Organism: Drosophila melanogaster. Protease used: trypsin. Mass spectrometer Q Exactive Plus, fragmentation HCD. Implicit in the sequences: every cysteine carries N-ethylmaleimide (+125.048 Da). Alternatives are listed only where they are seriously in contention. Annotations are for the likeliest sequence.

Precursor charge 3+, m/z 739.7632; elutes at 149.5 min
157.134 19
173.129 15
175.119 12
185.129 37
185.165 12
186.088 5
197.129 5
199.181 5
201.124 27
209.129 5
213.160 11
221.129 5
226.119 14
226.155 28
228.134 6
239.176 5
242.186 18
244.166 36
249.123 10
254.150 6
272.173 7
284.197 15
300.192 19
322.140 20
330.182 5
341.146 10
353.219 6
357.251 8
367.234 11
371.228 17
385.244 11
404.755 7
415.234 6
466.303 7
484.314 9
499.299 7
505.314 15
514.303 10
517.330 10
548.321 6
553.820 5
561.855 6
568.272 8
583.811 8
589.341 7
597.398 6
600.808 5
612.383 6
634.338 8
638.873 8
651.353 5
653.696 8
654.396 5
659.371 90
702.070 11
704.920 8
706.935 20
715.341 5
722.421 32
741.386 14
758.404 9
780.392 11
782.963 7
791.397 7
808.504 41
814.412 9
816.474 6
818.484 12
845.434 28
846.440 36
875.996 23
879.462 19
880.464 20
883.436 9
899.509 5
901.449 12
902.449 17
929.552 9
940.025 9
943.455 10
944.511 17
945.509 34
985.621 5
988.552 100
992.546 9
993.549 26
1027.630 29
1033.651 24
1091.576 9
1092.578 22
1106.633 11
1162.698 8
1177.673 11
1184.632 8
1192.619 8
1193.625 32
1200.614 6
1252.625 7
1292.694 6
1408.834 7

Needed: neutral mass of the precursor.
The value is 2216.268 Da, the product of (m/z − 1.00728) and 3.

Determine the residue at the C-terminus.
The residue is arginine (R).

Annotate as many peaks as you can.
175.119 y1; 228.134 internal AGV; 242.186 b2; 341.146 internal PQD; 367.234 internal PVIG; 404.755 y8++; 499.299 y5; 517.330 y10++; 568.272 internal PQDAGV; 583.811 b11-H2O++; 612.383 y6; 659.371 y19+++; 702.070 y20+++; 704.920 y13++; 782.963 y15++; 808.504 y8; 818.484 y16++; 875.996 y17++; 940.025 y18++; 988.552 y19++; 1033.651 y10; 1162.698 y11; 1184.632 b11; 1408.834 y13

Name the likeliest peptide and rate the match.
1) LKPQDAGVFVEPKPVIGPLGR - near certain
Probable second peptide in the scan: ALVTFVSSQDALPK, charge 2, m/z 738.41; its peaks: 185.129 b2; 244.166 y2; 284.197 b3; 357.251 y3; 385.244 b4; 758.404 y7; 845.434 y8; 944.511 y9; 1091.576 y10; 1192.619 y11